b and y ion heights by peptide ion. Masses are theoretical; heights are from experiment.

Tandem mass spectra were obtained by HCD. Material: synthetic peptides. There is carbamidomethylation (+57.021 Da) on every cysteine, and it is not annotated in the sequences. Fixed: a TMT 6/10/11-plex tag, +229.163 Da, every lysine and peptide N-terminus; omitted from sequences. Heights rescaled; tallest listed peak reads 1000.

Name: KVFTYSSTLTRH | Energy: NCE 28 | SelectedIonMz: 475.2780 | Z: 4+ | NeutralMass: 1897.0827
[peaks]
[156.077,820] <y1>
[263.658,70] <y4^2>
[294.218,30] <b1^2>
[312.178,40] <y2>
[314.182,80] <y5^2>
[343.752,50] <b2^2>
[357.698,60] <y6^2>
[401.214,60] <y7^2>
[413.226,520] <y3>
[417.286,190] <b3^2>
[467.810,1000] <b4^2>
[526.310,450] <y4>
[549.342,680] <b5^2>
[581.678,220] <b11^3>
[592.858,410] <b6^2>
[627.357,530] <y5>
[636.374,250] <b7^2>
[686.897,160] <b8^2>
[714.389,180] <y6>
[801.421,100] <y7>
END

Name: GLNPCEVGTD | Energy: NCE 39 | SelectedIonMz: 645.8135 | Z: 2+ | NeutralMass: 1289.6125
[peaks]
[134.045,40] <y1>
[235.092,100] <y2>
[287.192,70] <b1>
[292.114,20] <y3>
[400.276,190] <b2>
[514.319,1000] <b3>
[611.371,30] <b4>
[771.402,110] <b5>
[900.445,310] <b6>
[999.513,30] <b7>
[1056.535,20] <b8>
END

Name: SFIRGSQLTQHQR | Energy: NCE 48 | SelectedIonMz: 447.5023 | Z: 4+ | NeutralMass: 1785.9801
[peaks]
[175.119,1000] <y1>
[220.622,140] <y3^2>
[303.178,520] <y2>
[317.202,560] <b1>
[367.232,260] <b4^2>
[395.742,160] <b5^2>
[439.258,330] <b6^2>
[440.236,470] <y3>
[464.271,630] <b2>
[503.288,470] <b7^2>
[568.295,190] <y4>
[577.355,250] <b3>
[669.343,120] <y5>
[877.509,50] <b6>
END